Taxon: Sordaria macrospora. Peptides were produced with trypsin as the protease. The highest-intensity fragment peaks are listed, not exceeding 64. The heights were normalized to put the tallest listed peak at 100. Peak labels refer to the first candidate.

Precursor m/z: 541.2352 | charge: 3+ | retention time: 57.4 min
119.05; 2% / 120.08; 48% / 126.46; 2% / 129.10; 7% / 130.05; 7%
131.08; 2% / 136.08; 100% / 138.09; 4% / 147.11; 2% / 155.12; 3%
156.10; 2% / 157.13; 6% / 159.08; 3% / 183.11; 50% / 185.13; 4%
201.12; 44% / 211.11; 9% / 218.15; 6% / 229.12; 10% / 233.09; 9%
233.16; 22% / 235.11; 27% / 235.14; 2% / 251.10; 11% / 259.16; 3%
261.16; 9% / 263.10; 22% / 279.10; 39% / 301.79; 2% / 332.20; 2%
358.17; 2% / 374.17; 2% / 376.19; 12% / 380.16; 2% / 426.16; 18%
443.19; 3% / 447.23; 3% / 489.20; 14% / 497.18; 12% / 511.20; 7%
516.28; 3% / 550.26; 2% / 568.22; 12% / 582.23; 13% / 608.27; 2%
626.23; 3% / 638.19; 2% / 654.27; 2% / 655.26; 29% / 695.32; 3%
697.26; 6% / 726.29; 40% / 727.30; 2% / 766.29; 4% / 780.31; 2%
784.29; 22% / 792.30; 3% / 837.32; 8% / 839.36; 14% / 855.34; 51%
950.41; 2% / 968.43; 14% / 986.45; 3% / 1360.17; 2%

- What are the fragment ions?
  y1 (147.11) | y2 (218.15) | y3 (626.23) | y4 (697.26) | y5 (784.29) | y6 (855.34) | b2 (229.12) | b5 (654.27) | y1-18 (129.10) | y5-18 (766.29) | y6-18 (837.32) | y7-18 (950.41) | b2-18 (211.11) | b3-18 (374.17) | b4-18 (489.20) | a2 (201.12) | int. AS-28 (131.08) | int. LA-28 (157.13) | int. AS (159.08) | int. LA (185.13) | int. FL-28 (233.16) | int. DF-28 (235.11) | int. YD-28 (251.10) | int. FL (261.16) | int. DF (263.10) | int. YD (279.10) | int. FLA (332.20) | int. DFL (376.19) | int. YDF (426.16) | int. DFLA (447.23) | int. ASAC(+305.07) (638.19) | immonium F (120.08) | immonium Y (136.08)

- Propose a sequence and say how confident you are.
  1) EVYDFLASAC(+305.07)AK, 90%

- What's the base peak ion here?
  m/z 136.08 is due to immonium Y, that is, the immonium ion of tyrosine.